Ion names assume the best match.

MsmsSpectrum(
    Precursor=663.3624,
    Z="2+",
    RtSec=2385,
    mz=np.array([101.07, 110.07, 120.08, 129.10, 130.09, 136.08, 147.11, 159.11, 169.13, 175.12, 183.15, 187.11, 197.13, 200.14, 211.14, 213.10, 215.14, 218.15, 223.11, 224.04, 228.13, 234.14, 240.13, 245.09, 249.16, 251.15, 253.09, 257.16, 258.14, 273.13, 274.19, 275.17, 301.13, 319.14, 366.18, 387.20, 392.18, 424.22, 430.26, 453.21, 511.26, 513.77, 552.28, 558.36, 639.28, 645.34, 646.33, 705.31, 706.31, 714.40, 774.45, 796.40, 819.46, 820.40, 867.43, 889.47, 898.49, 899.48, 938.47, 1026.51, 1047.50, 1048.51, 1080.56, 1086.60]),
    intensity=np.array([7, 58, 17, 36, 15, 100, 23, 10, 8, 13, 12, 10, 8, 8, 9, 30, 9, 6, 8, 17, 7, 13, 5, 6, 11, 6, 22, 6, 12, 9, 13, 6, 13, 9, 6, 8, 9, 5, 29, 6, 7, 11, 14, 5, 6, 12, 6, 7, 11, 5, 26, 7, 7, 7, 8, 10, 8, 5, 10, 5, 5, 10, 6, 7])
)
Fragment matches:
147.11: y1
275.17: y2
774.45: y7
889.47: y8
513.77: y9++
187.11: b2
552.28: b5
796.40: b7
867.43: b8
938.47: b9
129.10: y1-H2O
130.09: y1-NH3
257.16: y2-H2O
258.14: y2-NH3
159.11: a2
366.18: int IHD
387.20: int PFAA
453.21: int SIHD
101.07: immonium Q
110.07: immonium H
120.08: immonium F
Matches:
* VSIHDPFAALQK (99%)
Mods: none; Backbone bonds with an ion: 9 of 11; Precursor neutral mass: 1324.710 Da; Order not shown by the fragments: V1-S2, P6-F7

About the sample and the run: Digestion enzyme: trypsin. Data were collected on Q Exactive HF.